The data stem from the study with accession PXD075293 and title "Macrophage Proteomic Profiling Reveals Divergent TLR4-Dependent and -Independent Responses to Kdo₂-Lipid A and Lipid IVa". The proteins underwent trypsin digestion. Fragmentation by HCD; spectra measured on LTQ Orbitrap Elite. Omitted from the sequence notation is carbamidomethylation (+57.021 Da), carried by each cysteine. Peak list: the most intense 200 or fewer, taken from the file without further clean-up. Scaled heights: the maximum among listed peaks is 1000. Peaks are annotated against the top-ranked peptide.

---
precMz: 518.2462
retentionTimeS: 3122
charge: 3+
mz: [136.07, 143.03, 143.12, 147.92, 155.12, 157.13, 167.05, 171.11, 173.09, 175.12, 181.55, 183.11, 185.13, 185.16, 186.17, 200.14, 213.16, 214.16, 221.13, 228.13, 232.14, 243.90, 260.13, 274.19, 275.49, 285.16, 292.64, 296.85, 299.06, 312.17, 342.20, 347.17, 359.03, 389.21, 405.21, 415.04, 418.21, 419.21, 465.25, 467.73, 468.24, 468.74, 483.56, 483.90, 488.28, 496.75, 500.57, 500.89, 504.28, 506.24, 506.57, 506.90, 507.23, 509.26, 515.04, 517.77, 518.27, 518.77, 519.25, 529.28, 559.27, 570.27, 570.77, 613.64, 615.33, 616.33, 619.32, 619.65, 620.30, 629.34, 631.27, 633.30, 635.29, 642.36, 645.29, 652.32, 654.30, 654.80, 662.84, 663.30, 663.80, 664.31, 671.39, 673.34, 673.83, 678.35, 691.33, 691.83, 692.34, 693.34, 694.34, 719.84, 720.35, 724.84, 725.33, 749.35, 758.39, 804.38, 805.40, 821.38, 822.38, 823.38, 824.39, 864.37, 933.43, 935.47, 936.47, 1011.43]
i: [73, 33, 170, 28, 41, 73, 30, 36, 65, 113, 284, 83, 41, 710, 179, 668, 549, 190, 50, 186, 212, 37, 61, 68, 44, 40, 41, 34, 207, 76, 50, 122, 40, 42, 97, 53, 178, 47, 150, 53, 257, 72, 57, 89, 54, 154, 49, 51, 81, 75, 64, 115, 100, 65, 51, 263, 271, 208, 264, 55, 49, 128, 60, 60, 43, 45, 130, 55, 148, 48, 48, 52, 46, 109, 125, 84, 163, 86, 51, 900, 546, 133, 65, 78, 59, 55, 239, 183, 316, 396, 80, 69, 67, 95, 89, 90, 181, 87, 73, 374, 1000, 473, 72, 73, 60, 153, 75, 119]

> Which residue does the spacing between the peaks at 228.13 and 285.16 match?
Observed 57.03, residue mass 57.02, matched to glycine (G).

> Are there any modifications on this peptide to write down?
No modification to report.

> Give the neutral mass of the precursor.
A neutral mass of 1551.717 Da follows from (m/z − 1.00728) × 3.

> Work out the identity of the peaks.
y1	175.12
y2	232.14
y3	347.17
y4	418.21
y5++	260.13
y6	620.30
y7	749.35
y8	864.37
y9	1011.43
y10++	570.27
y12++	663.30
y13++	719.84
b2	228.13
b3	285.16
b7	804.38
b8	933.43
y12-H2O++	654.30
a2	200.14
y4 13C	419.21
y10++ 13C	570.77
y12-H2O++ 13C	654.80
y12++ 13C	663.80
y12++ 13C2	664.31

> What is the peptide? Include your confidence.
NLGEKFDETTADGR (very strong)